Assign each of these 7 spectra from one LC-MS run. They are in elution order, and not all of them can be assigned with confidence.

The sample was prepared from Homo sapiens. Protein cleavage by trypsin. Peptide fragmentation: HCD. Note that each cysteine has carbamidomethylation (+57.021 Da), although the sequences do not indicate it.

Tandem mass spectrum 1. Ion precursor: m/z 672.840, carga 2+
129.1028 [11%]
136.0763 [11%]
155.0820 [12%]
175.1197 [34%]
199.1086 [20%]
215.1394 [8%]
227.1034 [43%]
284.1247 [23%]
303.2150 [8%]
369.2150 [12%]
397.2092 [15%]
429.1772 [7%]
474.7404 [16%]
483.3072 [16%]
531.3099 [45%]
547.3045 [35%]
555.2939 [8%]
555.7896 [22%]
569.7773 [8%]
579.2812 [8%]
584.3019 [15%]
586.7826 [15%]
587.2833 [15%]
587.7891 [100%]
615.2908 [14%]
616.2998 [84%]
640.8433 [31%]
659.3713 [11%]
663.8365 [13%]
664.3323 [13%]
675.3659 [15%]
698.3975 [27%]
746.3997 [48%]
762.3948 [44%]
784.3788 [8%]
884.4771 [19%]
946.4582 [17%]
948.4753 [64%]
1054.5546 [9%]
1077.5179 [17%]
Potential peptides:
#1 LGPEWSQPM(+15.99)KR, probability 99%
Elemental formula: C59H93N17O17S; Protein match: Renin (REN, P00797); Protein's organism: Homo sapiens; Residues whose order the peaks leave open: P8-M9
Marked peaks: 155.0820 (internal GP); 175.1197 (y1); 199.1086 (internal PE-CO); 227.1034 (internal PE); 284.1247 (internal GPE); 303.2150 (y2); 369.2150 (a4); 397.2092 (b4); 474.7404 (y7++); 483.3072 (y4-CH4SO); 547.3045 (y4); 555.7896 (y9-CH4SO++); 579.2812 (y9-NH3++); 584.3019 (y10-CH4SO++); 587.7891 (y9++); 616.2998 (y10++); 640.8433 (prec-CH4SO++); 663.8365 (prec-H2O++); 664.3323 (prec-NH3++); 675.3659 (y5); 698.3975 (y6-CH4SO); 762.3948 (y6); 884.4771 (y7-CH4SO); 948.4753 (y7); 1077.5179 (y8)

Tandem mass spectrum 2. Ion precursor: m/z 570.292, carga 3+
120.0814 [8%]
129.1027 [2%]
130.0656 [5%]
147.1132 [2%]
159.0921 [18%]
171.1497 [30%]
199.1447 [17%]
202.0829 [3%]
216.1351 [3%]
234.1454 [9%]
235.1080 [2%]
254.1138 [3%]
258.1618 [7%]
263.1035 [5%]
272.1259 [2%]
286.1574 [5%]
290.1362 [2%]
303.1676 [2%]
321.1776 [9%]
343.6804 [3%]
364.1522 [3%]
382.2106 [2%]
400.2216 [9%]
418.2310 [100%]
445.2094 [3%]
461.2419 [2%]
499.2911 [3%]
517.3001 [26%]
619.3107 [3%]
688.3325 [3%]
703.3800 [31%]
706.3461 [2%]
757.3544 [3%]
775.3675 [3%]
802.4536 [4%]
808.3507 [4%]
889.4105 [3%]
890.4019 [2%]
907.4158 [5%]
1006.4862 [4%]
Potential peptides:
#1 VVFDTGSSNVWVPSSK, probability 99%
Elemental formula: C77H117N19O25; Protein match: Renin (REN, P00797); Protein's organism: Homo sapiens; Residues whose order the peaks leave open: F3-D4, T5-G6, S8-N9
Marked peaks: 120.0814 (immonium F); 129.1027 (y1-H2O); 147.1132 (y1); 159.0921 (immonium W); 171.1497 (a2); 199.1447 (b2); 202.0829 (internal SN); 216.1351 (y2-H2O); 234.1454 (y2); 235.1080 (internal FD-CO); 254.1138 (internal PSS-H2O); 258.1618 (internal VW-CO); 263.1035 (internal FD); 272.1259 (internal PSS); 286.1574 (internal VW); 303.1676 (y3-H2O); 321.1776 (y3); 343.6804 (y6-NH3++); 364.1522 (internal FDT); 400.2216 (y4-H2O); 418.2310 (y4); 461.2419 (b4); 499.2911 (y5-H2O); 517.3001 (y5); 619.3107 (b6); 688.3325 (b7-H2O); 703.3800 (y6); 706.3461 (b7); 775.3675 (b8-H2O); 802.4536 (y7); 889.4105 (b9-H2O); 907.4158 (b9); 1006.4862 (b10)

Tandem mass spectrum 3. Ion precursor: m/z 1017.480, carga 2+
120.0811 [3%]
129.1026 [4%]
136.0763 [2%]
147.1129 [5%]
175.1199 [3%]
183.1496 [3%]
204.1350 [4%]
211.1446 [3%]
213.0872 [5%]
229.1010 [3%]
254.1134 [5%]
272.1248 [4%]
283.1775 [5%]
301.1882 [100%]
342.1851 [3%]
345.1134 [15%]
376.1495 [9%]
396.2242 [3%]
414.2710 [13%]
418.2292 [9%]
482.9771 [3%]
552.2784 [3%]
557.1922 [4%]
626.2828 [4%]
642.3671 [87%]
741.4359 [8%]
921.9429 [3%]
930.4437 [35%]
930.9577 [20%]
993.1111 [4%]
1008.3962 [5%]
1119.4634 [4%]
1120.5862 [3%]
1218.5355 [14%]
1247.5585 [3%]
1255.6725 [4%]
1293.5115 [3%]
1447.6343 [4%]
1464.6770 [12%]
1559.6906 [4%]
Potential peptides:
#1 SSPLGQNDN(+0.98)SEYVPMLPGK, probability 65%
#2 SSPLGQN(+0.98)DNSEYVPMLPGK, probability 35%
Protein match: Insulin receptor substrate 4 (IRS4, O14654); Protein's organism: Homo sapiens
Marked peaks (top candidate): 129.1026 (y1-H2O); 136.0763 (immonium Y); 147.1129 (y1); 183.1496 (internal PL-CO); 204.1350 (y2); 211.1446 (internal PL); 229.1010 (internal PM); 254.1134 (b3-H2O); 272.1248 (b3); 283.1775 (y3-H2O); 301.1882 (y3); 342.1851 (internal PML); 396.2242 (internal PLGQ); 414.2710 (y4); 552.2784 (b6-H2O); 642.3671 (y6); 741.4359 (y7); 921.9429 (y17-NH3++); 930.4437 (y17++); 1120.5862 (y10); 1293.5115 (b12); 1447.6343 (y13-NH3); 1464.6770 (y13)

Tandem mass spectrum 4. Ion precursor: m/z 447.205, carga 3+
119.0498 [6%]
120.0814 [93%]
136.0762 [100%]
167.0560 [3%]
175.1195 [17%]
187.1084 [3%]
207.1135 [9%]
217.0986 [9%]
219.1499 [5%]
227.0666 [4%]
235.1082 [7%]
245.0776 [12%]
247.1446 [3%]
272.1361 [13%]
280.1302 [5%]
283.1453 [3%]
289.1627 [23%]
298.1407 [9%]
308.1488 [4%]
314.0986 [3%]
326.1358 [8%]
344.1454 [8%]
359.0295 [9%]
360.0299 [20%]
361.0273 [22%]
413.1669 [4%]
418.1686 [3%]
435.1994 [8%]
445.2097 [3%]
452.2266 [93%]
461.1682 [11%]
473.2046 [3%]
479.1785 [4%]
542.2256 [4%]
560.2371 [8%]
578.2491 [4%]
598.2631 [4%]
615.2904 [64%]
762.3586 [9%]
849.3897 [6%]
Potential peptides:
#1 EDVFSFYYNR, probability 99%
Elemental formula: C63H82N14O19; Protein match: Renin (REN, P00797); Protein's organism: Homo sapiens; Residues whose order the peaks leave open: E1-D2
Marked peaks: 120.0814 (immonium F); 136.0762 (immonium Y); 175.1195 (y1); 207.1135 (internal FS-CO); 217.0986 (internal FS-H2O); 219.1499 (internal VF-CO); 227.0666 (b2-H2O); 235.1082 (internal FS); 245.0776 (b2); 247.1446 (internal VF); 272.1361 (y2-NH3); 289.1627 (y2); 308.1488 (y4++); 326.1358 (b3-H2O); 344.1454 (b3); 435.1994 (y3-NH3); 452.2266 (y3); 473.2046 (b4-H2O); 560.2371 (b5-H2O); 578.2491 (b5); 598.2631 (y4-NH3); 615.2904 (y4); 762.3586 (y5); 849.3897 (y6)

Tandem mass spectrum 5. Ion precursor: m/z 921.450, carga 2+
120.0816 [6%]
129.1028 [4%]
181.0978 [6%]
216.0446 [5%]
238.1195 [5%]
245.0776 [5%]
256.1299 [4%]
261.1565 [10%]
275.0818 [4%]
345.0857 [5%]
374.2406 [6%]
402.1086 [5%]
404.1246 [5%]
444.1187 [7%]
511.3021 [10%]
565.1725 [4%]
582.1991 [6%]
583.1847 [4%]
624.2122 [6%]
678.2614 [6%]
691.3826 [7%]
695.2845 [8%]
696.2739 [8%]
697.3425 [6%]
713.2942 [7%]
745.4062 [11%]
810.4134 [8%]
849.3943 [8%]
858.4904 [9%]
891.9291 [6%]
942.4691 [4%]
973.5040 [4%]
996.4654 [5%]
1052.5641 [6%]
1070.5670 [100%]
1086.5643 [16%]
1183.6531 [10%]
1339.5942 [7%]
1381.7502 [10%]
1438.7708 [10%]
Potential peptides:
#1 CNEGPTLPDISFHLGGK, probability 99%
Elemental formula: C80H124N22O26S; Protein match: Renin (REN, P00797); Protein's organism: Homo sapiens; Residues whose order the peaks leave open: C1-N2, P5-T6, S11-F12, G15-K17
Marked peaks: 120.0816 (immonium F); 129.1028 (y1-H2O); 238.1195 (internal GPT-H2O); 256.1299 (internal GPT); 261.1565 (y3); 275.0818 (b2); 374.2406 (y4); 404.1246 (b3); 444.1187 (b4-NH3); 511.3021 (y5); 691.3826 (y13++); 745.4062 (y7); 858.4904 (y8); 973.5040 (y9); 1052.5641 (y10-H2O); 1070.5670 (y10); 1183.6531 (y11); 1381.7502 (y13); 1438.7708 (y14)

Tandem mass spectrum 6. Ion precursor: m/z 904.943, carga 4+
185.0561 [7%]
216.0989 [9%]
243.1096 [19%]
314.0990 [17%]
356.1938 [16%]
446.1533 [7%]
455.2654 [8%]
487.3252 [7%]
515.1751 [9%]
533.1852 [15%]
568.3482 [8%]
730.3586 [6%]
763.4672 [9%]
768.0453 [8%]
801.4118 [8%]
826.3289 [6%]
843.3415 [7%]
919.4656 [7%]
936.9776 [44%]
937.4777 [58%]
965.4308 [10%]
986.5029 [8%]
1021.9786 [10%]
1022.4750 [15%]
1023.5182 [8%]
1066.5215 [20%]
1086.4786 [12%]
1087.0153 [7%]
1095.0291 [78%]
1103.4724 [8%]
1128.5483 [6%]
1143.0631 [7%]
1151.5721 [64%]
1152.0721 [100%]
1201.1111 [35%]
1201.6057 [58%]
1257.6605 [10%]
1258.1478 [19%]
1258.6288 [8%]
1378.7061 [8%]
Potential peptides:
#1 DSENSQSLGGQIVLGGSDPQHYEGNFHYINLIK, probability 90%
Elemental formula: C158H238N44O54; Protein match: Renin (REN, P00797); Protein's organism: Homo sapiens; Residues whose order the peaks leave open: D1-N4, Q6-L8, G9-Q11, G16-D18, P19-H27, Y28-I29, N30-K33
Marked peaks: 185.0561 (b2-H2O); 216.0989 (internal SQ); 243.1096 (internal GGQ); 314.0990 (b3-H2O); 356.1938 (internal LGGQ); 446.1533 (b4); 487.3252 (y4); 515.1751 (b5-H2O); 533.1852 (b5); 730.3586 (y19+++); 763.4672 (y6); 768.0453 (y20+++); 843.3415 (b8-H2O); 919.4656 (y25+++); 936.9776 (y15++); 937.4777 (y15++ isotope); 1066.5215 (y18++); 1095.0291 (y19++); 1103.4724 (b11); 1143.0631 (y20-NH3++); 1151.5721 (y20++); 1152.0721 (y20++ isotope); 1201.1111 (y21++); 1201.6057 (y21++ isotope); 1257.6605 (y22++); 1378.7061 (y25++)

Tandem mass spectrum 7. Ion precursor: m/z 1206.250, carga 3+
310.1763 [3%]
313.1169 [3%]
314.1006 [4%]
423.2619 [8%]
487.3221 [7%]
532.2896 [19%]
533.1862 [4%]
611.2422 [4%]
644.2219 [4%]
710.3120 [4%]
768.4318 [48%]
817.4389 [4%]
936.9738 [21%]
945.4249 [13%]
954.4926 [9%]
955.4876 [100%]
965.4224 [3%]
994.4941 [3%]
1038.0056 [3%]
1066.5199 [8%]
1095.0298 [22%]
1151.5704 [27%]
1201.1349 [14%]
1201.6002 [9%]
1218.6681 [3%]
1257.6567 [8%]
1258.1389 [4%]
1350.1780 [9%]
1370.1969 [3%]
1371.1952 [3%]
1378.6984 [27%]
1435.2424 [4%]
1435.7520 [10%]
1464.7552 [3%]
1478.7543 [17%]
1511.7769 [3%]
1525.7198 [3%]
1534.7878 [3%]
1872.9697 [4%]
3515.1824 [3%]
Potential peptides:
#1 DSENSQSLGGQIVLGGSDPQHYEGNFHYINLIK, probability 90%
Elemental formula: C158H238N44O54; Protein match: Renin (REN, P00797); Protein's organism: Homo sapiens; Residues whose order the peaks leave open: D1-S5, G10-Q11, I12-V13, P19-E23, G24-I29, N30-K33
Marked peaks: 314.1006 (b3-H2O); 487.3221 (y4); 533.1862 (b5); 644.2219 (b6-NH3); 936.9738 (y15++); 994.4941 (y16++); 1038.0056 (y17++); 1066.5199 (y18++); 1095.0298 (y19++); 1151.5704 (y20++); 1218.6681 (y10); 1257.6567 (y22++); 1350.1780 (y24++); 1370.1969 (y25-NH3++); 1378.6984 (y25++); 1435.2424 (y26++); 1435.7520 (y26++ isotope); 1478.7543 (y27++); 1525.7198 (b16-NH3)